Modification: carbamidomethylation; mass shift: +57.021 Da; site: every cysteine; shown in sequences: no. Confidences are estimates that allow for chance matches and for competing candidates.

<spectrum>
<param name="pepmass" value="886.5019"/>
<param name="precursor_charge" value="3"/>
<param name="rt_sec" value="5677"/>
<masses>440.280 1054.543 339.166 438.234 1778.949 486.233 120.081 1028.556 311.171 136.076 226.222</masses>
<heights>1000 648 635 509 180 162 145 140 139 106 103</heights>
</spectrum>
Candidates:
1) [Gln->pyro-Glu]-QQVFILAATNRPDIIDPAILRPGR (60%)
Fragment matches:
| m/z | ion |
|---|---|
| 440.280 | y8++ |
| 339.166 | b3+ |
| 486.233 | b4+ |
| 1778.949 | b16+ |
| 311.171 | a3+ |
| 120.081 | imm. F |

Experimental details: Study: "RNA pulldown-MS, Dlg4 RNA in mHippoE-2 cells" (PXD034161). The sample comes from Mus musculus. The sample: strain: mHippoE-2; material: hippocampal cell line lysate; extract: RNA pulldown, streptavidin-agarose, biotin elution. The proteins were cleaved with trypsin. Instrument | Q Exactive HF.